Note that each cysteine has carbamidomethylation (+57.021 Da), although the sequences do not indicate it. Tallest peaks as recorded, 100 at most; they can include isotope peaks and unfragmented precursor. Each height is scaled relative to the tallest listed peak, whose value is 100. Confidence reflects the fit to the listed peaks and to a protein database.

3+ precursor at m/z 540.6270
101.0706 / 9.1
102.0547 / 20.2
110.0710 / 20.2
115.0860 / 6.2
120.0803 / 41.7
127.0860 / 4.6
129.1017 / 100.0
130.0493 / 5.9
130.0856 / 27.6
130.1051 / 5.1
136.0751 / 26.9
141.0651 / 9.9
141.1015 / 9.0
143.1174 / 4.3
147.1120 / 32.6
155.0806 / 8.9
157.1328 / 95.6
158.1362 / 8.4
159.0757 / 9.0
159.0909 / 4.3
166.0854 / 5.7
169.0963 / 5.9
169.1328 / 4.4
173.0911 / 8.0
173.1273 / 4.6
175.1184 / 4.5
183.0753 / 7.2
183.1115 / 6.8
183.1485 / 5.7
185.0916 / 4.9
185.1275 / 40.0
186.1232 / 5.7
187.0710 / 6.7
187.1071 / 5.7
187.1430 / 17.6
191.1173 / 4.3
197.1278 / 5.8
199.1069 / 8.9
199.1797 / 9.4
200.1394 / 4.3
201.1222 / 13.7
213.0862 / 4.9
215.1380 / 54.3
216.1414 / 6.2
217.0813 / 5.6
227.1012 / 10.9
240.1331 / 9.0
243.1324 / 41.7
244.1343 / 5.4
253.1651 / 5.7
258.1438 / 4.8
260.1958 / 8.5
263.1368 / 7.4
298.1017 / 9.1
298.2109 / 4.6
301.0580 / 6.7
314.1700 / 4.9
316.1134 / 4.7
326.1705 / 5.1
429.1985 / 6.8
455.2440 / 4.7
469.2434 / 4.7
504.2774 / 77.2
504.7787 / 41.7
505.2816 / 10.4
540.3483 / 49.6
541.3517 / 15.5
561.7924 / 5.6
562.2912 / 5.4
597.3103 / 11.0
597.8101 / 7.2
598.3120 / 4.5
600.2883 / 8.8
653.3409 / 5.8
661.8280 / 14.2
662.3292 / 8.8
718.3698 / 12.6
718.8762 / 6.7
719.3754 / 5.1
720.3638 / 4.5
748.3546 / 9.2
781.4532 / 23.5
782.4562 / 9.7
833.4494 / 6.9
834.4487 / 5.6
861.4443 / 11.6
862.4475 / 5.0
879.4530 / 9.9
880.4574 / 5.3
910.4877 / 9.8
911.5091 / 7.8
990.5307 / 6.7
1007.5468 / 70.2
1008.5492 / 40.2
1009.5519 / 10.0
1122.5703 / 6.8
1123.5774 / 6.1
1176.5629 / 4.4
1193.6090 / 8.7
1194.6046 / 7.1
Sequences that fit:
  ALLEADPEYRTTLK (0.99)
Elemental formula: C72H118N18O24
Calculated monoisotopic mass: 1618.8566 Da
Share of listed intensity explained: 70%
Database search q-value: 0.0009
Protein match: Small ribosomal subunit protein uS9 (rpsI, P21470)
Observed mass: 1618.859 Da
What each peak is:
129.1017  y1-H2O
157.1328  a2
504.2774  y8++
1007.5468  y8
215.1380  TL internal
504.7787  y8++ isotope
243.1324  LE internal
1008.5492  y8 isotope
185.1275  b2
147.1120  y1
130.0856  y1-NH3
136.0751  Y immonium
781.4532  y6
102.0547  E immonium
187.1430  TL-CO internal
661.8280  y11++
718.3698  y12++
597.3103  y10++
227.1012  PE internal
505.2816  y8++ 2nd isotope
1009.5519  y8 2nd isotope
910.4877  y7
782.4562  y6 isotope
748.3546  PEYRTT internal
298.1017  EAD-H2O internal
159.0757  AD-CO internal
199.1069  PE-CO internal
662.3292  y11++ isotope
1193.6090  y10
260.1958  y2
158.1362  a2 isotope
597.8101  y10++ isotope
1194.6046  y10 isotope
1122.5703  y9
429.1985  LEAD internal
187.0710  AD internal
718.8762  y12++ isotope
216.1414  TL internal isotope
1123.5774  y9 isotope
197.1278  TL-H2O internal
561.7924  y9++
244.1343  LE internal isotope
562.2912  y9++ isotope
130.1051  y1-H2O isotope
719.3754  y12++ 2nd isotope
213.0862  DP internal
314.1700  LEA internal
185.0916  DP-CO internal
316.1134  EAD internal
298.2109  b3
598.3120  y10++ 2nd isotope

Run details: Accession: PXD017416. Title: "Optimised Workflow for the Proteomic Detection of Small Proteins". Source organism: Bacillus subtilis subsp. subtilis str. 168. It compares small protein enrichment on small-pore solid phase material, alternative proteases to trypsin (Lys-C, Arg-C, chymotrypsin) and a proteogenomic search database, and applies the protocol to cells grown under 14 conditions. Experimental condition: strain: 168 trp+; material: cells (intracellular proteins); extract: Lys-C digest; method: Q Exactive, HCD. Protein digestion was performed with trypsin. Fragmentation by HCD.